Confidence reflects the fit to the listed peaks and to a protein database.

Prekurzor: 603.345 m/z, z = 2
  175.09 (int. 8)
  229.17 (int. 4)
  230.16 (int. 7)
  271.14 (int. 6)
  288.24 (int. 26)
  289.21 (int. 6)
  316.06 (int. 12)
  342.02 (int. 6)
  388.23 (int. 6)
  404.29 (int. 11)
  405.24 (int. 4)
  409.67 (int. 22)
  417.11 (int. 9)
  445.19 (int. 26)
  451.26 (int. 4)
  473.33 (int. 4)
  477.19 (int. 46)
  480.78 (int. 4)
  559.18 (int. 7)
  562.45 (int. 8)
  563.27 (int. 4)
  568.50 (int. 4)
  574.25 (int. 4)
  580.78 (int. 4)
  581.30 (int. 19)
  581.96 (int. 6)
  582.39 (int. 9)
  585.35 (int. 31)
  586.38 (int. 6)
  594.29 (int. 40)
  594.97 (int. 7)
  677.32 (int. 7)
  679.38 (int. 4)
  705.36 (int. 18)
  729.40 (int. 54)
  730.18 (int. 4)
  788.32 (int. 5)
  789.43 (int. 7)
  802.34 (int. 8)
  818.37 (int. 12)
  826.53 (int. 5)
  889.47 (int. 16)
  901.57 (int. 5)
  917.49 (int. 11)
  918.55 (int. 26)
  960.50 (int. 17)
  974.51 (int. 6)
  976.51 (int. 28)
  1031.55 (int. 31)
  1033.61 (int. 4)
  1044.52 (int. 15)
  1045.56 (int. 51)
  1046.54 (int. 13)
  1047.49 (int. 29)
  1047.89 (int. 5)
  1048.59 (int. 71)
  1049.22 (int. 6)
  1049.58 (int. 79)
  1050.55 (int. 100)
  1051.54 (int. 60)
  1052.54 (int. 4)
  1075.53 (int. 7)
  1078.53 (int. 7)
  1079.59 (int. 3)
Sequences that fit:
1. [TMTpro]-GDEVLAAAR (0.99)
Modifications: a TMTpro tag on the N-terminus
Chemical formula: C45[13C]7H89N13[15N]2O17
Intensity explained: 24%
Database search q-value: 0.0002
Protein: Putative two-component system response regulator (KY5_5237, A0A291QFN5)
Protein's organism: Streptomyces formicae
Neutral mass: 1204.675 Da
Annotation:
175.09: y1
229.17: y2-NH3
388.23: y4
477.19: b2
594.29: precursor-H2O++
677.32: a4
705.36: b4
729.40: y7
818.37: b5
889.47: b6
960.50: b7
1031.55: b8

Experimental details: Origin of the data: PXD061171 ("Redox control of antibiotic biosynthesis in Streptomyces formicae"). Derived from Streptomyces formicae. The sample: material: whole-cell biomass; medium: SFM agar; time: 5 days growth. Protein cleavage by trypsin. Setup: Orbitrap Eclipse, CID. Low-resolution MS/MS; allow 0.5 m/z on fragment masses.